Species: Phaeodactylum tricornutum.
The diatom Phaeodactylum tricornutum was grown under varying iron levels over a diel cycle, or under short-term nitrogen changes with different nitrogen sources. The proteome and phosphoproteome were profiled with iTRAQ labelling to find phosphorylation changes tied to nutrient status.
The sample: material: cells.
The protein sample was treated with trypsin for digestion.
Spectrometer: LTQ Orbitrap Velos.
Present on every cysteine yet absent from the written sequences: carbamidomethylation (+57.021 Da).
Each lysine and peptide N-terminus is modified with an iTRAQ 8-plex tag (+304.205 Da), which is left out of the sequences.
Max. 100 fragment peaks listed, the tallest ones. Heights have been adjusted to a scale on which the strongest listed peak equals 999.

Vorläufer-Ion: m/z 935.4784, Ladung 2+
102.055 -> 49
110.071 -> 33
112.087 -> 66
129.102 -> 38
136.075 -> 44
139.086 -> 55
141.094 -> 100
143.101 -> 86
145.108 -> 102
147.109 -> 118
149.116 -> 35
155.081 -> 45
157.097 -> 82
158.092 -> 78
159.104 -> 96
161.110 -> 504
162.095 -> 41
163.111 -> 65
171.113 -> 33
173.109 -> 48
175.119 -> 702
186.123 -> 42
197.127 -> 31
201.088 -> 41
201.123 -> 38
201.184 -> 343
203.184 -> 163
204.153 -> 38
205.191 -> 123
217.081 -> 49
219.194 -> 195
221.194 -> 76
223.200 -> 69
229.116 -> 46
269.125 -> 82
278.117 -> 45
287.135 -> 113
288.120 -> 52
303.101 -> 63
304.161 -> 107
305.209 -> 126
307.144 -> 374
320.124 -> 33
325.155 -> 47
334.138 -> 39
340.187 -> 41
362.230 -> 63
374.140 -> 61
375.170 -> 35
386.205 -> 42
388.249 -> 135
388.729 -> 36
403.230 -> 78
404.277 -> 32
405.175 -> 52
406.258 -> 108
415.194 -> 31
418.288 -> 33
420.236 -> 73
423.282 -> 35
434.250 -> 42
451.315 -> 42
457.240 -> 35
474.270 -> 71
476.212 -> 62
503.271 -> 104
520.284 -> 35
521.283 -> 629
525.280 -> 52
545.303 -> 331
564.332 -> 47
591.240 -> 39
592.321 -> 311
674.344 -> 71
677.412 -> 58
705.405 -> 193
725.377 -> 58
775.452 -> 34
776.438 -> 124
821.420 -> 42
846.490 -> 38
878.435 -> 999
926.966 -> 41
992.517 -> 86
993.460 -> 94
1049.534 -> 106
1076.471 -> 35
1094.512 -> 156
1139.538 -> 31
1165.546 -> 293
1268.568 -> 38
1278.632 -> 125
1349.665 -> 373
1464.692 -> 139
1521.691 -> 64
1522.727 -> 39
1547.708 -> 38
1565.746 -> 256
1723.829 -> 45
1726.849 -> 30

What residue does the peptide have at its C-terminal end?
R, arginine.

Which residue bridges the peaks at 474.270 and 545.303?
The spacing of 71.033 matches alanine (A), whose residue mass is 71.037.

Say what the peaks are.
y1 +R at 175.12, y2 +E at 304.16, y3 +V at 403.23, y4 +A at 474.27, y5 +A at 545.30, y6 +E at 674.34, y7 +F at 821.42, y8 +G at 878.44, y9 +D at 993.46, y10 +T at 1094.51, y11 +A at 1165.55, y12 +L at 1278.63, y13 +A at 1349.67, y14 +D at 1464.69, b1 +T at 406.26, b2 +D at 521.28, b3 +A at 592.32, b4 +L at 705.41, b5 +A at 776.44, b7 +TD at 992.52, b8 +G at 1049.53, y1-NH3 at 158.09, y2-NH3 at 287.14, y3-NH3 at 386.21, y4-NH3 at 457.24, b2-H2O at 503.27, a3 at 564.33, a4 at 677.41, p-NH3++ at 926.97, int(AV) at 171.11, int(EA) at 201.09, int(VE-CO) at 201.12, int(TD) at 217.08, int(VE) at 229.12, int(ATD) at 288.12, int(DGF) at 320.12, int(GFE) at 334.14, int(GFEA) at 405.18, E immonium at 102.06, R-NH3 immonium at 112.09, tag ion at 305.21

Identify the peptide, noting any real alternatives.
#1 TDALATDGFEAAVER [high]

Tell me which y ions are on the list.
y1, y2, y3, y4, y5, y6, y7, y8, y9, y10, y11, y12, y13 and y14.

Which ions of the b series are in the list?
b1, b2, b3, b4, b5, b7 and b8.

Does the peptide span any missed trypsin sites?
It has none.

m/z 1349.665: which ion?
The m/z 1349.665 peak is y13, meaning the last 13 residues (ALATDGFEAAVER), charge 1+.